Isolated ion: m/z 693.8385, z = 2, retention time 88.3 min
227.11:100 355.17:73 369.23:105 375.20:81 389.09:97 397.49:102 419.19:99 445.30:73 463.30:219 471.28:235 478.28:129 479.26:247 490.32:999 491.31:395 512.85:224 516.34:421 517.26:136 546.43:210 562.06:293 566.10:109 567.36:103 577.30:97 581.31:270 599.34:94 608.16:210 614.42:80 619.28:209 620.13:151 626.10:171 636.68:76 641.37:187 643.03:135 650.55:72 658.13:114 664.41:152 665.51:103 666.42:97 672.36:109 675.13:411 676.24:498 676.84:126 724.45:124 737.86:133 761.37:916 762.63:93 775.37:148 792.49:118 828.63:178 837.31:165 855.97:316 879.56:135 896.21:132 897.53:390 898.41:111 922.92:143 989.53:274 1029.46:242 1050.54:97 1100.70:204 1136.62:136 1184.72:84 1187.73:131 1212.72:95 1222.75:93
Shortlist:
1. YSFDLAAEPAFR (0.99)
PTMs: none
Monoisotopic mass: 1385.6616 Da
Error: +0.6 ppm
Bond coverage: 6 of 11
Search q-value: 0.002
Source protein: Dimodular nonribosomal peptide synthase (dhbF, P45745)
Measured neutral mass: 1385.662 Da
Order taken from the database: Y1-S2, D4-L5, P9-F11
Matched peaks: 490.32 = y4 | 761.37 = y7 | 491.31 = y4 iso1 | 897.53 = b8 | 989.53 = y9 | 608.16 = b5-H2O | 619.28 = y5 | 626.10 = b5 | 1136.62 = y10 | 898.41 = b8 iso1 | 672.36 = y6-H2O | 1212.72 = b11 | 375.20 = y3-H2O

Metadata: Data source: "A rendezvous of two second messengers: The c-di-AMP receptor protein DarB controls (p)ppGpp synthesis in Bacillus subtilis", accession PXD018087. The sample analysed here came from Bacillus subtilis subsp. subtilis str. 168. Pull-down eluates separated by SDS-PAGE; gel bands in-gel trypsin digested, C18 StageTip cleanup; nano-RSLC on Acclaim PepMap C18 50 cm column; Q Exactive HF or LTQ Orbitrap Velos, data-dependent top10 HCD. Sample conditions: strain: 168; material: affinity pull-down eluate; extract: SDS-PAGE gel band, in-gel trypsin digest. Proteolysis was carried out with trypsin. Dissociation method: CID. Fragment m/z values are accurate only to about 0.5.